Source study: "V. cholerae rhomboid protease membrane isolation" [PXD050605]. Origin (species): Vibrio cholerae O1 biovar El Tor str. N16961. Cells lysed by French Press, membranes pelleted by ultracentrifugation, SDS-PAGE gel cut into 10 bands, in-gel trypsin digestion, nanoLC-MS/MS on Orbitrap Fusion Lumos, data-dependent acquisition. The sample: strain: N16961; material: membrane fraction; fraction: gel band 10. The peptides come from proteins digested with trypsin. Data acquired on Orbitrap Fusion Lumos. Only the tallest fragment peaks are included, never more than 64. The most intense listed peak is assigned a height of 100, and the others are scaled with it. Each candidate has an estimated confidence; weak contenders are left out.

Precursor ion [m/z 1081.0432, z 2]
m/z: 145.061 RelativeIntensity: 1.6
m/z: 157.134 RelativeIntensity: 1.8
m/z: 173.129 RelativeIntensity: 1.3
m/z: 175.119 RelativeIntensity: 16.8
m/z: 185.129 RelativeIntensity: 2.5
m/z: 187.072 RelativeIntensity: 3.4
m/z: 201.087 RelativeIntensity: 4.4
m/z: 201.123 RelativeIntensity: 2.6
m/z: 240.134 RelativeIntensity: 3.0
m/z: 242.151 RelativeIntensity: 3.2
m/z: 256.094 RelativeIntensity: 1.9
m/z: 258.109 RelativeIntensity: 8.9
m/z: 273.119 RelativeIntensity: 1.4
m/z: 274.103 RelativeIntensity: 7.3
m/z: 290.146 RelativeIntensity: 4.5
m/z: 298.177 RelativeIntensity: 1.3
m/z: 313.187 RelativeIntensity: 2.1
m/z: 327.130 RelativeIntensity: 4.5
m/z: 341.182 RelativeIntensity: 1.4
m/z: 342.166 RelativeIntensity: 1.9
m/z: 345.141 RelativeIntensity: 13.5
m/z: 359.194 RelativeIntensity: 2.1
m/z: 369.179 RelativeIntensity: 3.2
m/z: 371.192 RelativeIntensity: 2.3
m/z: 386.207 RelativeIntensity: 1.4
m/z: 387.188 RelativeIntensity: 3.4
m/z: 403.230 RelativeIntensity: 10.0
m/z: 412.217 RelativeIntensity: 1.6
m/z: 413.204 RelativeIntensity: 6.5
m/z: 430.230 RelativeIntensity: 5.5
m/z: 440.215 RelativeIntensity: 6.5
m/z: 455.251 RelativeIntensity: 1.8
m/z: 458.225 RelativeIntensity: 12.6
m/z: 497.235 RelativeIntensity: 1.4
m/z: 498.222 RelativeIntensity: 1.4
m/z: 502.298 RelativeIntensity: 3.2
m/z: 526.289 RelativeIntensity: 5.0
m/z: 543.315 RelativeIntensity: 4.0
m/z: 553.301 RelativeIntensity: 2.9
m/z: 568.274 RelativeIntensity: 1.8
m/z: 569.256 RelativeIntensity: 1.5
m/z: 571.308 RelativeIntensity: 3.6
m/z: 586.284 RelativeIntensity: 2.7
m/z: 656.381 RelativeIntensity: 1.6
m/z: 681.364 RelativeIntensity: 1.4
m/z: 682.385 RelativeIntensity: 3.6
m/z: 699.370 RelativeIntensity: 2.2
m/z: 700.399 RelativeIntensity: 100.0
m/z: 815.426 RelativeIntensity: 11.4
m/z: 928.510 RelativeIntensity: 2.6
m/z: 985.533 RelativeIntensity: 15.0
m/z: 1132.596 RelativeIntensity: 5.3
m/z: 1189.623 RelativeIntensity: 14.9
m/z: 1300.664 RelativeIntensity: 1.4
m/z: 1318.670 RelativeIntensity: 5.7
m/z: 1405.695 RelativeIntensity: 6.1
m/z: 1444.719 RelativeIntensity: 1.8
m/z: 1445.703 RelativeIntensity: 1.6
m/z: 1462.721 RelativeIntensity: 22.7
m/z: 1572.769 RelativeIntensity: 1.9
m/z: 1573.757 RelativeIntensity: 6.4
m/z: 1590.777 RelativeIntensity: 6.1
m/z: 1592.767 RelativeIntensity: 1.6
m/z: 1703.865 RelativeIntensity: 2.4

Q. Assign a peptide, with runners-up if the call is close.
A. LSGEALQGSEGFGIDPTVLDR [99%]

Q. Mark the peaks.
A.
145.061,SG internal
157.134,AL-CO internal
173.129,a2
175.119,y1
185.129,AL internal
187.072,GE internal
201.087,EA internal
201.123,b2
240.134,b3-H2O
242.151,LQ internal
256.094,SGE-H2O internal
258.109,GEA internal
273.119,y2-NH3
274.103,SGE internal
290.146,y2
298.177,PTV internal
313.187,ALQ internal
345.141,SGEA internal
359.194,a4
369.179,b4-H2O
371.192,GEAL internal
386.207,y3-NH3
387.188,b4
403.230,y3
413.204,DPTV internal
430.230,a5
440.215,b5-H2O
458.225,b5
502.298,y4
526.289,PTVLD internal
543.315,a6
553.301,b6-H2O
571.308,b6
682.385,y6-H2O
699.370,b7
700.399,y6
815.426,y7
928.510,y8
985.533,y9
1132.596,y10
1189.623,y11
1300.664,y12-H2O
1318.670,y12
1405.695,y13
1444.719,y14-H2O
1445.703,y14-NH3
1462.721,y14
1572.769,y15-H2O
1573.757,y15-NH3
1590.777,y15
1703.865,y16

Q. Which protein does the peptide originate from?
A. Uridylate kinase (pyrH, Q9KPV4), residues 16 to 36.

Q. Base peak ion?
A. The signal at m/z 700.399 corresponds to y6, namely the last 6 residues (PTVLDR), charge 1+.

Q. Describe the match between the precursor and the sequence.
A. Since the calculated m/z is 1081.0422, the error works out to +0.9 ppm.